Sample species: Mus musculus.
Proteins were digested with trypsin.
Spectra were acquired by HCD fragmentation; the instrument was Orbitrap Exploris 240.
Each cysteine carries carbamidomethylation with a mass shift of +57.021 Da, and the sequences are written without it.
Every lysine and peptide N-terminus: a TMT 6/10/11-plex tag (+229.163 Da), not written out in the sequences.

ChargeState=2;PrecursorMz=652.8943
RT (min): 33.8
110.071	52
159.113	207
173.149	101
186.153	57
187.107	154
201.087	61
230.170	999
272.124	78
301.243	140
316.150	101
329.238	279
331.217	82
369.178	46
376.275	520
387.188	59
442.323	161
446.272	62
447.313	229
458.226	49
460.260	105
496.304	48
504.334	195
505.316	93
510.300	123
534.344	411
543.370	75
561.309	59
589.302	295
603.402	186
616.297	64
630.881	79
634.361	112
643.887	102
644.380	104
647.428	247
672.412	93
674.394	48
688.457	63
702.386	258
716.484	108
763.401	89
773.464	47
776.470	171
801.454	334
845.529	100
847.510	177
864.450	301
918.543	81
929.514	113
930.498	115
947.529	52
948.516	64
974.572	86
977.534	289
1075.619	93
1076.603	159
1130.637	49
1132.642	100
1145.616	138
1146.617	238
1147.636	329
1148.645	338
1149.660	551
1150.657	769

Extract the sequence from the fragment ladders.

For the precursor at m/z 652.8943 in charge state 2+, the neutral mass is 1303.774 Da.

Start at 19.018 (water plus a proton) and follow the y series from the C-terminus:
y1 376.275: +357.257 = K(+229.16)
y2 504.334: +128.059 = Q
y3 603.402: +99.068 = V
y4 716.484: +113.082 = L/I
y5 845.529: +129.045 = E
y6 974.572: +129.043 = E
Gap from the last y ion to MH+: 330.21 = T with the terminal +229.16

Reading the b ions from the N-terminus, with a proton (1.007) as the start:
b1 331.217: +330.210 = T with the terminal +229.16
b2 460.260: +129.043 = E
b3 589.302: +129.042 = E
b4 702.386: +113.084 = L/I
b5 801.454: +99.068 = V
b6 929.514: +128.060 = Q
End of the b ladder to MH+ - H2O: 357.26 = K(+229.16)

Calculated mass 1303.775 Da; matched peptide TEEIVQK. The ladders do not distinguish L from I.

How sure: 0.99
Explained peaks:
230.17 → intact tag
331.22 → b1
376.28 → y1
460.26 → b2
504.33 → y2
561.31 → a3
589.30 → b3
603.40 → y3
643.89 → p-H2O^2
644.38 → p-NH3^2
674.39 → a4
702.39 → b4
716.48 → y4
773.46 → a5
801.45 → b5
845.53 → y5
929.51 → b6
974.57 → y6
Probable second peptide in the scan: VITEEEK (2+), giving b2 442.32, y2 505.32, b3 543.37, y3 634.36, b4 672.41, y4 763.40, y5 864.45, b6 930.50, y6 977.53